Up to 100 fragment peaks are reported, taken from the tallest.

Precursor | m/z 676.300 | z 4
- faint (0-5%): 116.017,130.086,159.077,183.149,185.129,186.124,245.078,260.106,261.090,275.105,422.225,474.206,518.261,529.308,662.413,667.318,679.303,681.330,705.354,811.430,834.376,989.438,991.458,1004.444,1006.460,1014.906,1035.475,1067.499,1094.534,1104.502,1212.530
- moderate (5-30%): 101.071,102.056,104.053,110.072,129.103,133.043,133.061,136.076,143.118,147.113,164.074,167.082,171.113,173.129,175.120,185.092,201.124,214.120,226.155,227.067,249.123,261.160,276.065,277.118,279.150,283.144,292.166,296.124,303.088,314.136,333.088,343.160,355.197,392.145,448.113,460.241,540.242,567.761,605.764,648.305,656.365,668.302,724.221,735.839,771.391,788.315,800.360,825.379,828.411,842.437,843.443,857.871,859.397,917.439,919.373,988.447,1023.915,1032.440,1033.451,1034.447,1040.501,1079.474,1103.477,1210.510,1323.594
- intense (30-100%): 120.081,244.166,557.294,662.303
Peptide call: YKDSAQRDDMIFEDC[Carbamidomethyl]GDVPSEPK - 99%
Mods: carbamidomethylation on C15 | Matched intensity: 69% | Bonds covered: 14 of 22 | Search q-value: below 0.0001 | Protein: Sodium/potassium-transporting ATPase subunit beta-1 (ATP1B1, P05026) | Location: 112-134 | Neutral mass: 2701.171 Da | Order not fixed by the main ion series: Y1-K2, D3-D9, S20-E21
Fragment assignments:
  101.07 Q immonium
  102.06 E immonium
  104.05 M immonium
  120.08 F immonium
  129.10 y1-H2O
  130.09 y1-NH3
  133.04 C(cam) immonium
  136.08 Y immonium
  147.11 y1
  159.08 internal SA
  167.08 internal PS-H2O
  185.09 internal PS
  226.16 y2-H2O
  227.07 internal ED-H2O
  244.17 y2
  245.08 internal ED
  249.12 internal FE-CO
  261.16 internal IF
  276.07 internal DC[Carbamidomethyl]
  277.12 internal FE
  279.15 y5(2+)
  292.17 b2
  296.12 internal PSE-H2O
  314.14 internal PSE
  333.09 internal DC[Carbamidomethyl]G
  355.20 y3-H2O
  392.15 internal FED
  448.11 internal DC[Carbamidomethyl]GD
  460.24 y4
  540.24 b9(2+)
  557.29 y5
  605.76 b10(2+)
  656.37 y6
  662.30 b11(2+)
  735.84 b12(2+)
  771.39 y7
  800.36 b13(2+)
  828.41 y8
  857.87 b14(2+)
  988.45 y9
  1014.91 b17-H2O(2+)
  1023.92 b17(2+)
  1079.47 b9
  1103.48 y10
  1210.51 b10
  1323.59 b11

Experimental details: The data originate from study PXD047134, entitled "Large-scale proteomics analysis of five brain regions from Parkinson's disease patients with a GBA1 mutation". The sample was obtained from Homo sapiens. Sample details: material: brain tissue; clinical group: idiopathic Parkinson's disease. The sample was digested using trypsin. The spectra come from Q Exactive HF, and fragmentation was by HCD.